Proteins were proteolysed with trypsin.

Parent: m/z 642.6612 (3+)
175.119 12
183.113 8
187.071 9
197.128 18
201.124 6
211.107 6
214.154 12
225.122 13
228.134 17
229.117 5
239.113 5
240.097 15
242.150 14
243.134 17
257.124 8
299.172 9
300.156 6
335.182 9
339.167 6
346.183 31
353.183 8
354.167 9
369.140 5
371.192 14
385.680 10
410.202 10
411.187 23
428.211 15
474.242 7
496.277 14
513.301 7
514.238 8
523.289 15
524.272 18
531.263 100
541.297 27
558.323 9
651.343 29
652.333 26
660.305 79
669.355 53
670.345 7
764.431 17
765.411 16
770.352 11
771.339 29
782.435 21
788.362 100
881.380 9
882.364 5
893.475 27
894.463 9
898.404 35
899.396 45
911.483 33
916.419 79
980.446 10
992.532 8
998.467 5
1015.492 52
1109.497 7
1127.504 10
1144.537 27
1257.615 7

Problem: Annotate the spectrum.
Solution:
* 175.119 = y1 +R
* 346.183 = y3 +GN
* 474.242 = y4 +Q
* 531.263 = y5 +G
* 660.305 = y6 +E
* 788.362 = y7 +Q
* 916.419 = y8 +Q
* 1015.492 = y9 +V
* 1144.537 = y10 +E
* 1257.615 = y11 +I
* 242.150 = b2 +QL
* 371.192 = b3 +E
* 428.211 = b4 +G
* 541.297 = b5 +L
* 669.355 = b6 +Q
* 782.435 = b7 +I
* 911.483 = b8 +E
* 514.238 = y5-NH3
* 770.352 = y7-H2O
* 771.339 = y7-NH3
* 385.680 = y7-H2O(2+)
* 898.404 = y8-H2O
* 899.396 = y8-NH3
* 998.467 = y9-NH3
* 1127.504 = y10-NH3
* 225.122 = b2-NH3
* 353.183 = b3-H2O
* 354.167 = b3-NH3
* 410.202 = b4-H2O
* 411.187 = b4-NH3
* 523.289 = b5-H2O
* 524.272 = b5-NH3
* 651.343 = b6-H2O
* 652.333 = b6-NH3
* 764.431 = b7-H2O
* 765.411 = b7-NH3
* 893.475 = b8-H2O
* 894.463 = b8-NH3
* 992.532 = b9-H2O
* 214.154 = a2
* 513.301 = a5
* 187.071 = int EG
* 201.124 = int EV-CO
* 211.107 = int EV-H2O
* 228.134 = int VQ
* 229.117 = int EV
* 243.134 = int LE
* 257.124 = int QQ
* 299.172 = int GLQ
* 300.156 = int LEG

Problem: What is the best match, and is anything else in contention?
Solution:
1) QLEGLQIEVQQEGQGNR - high, 99%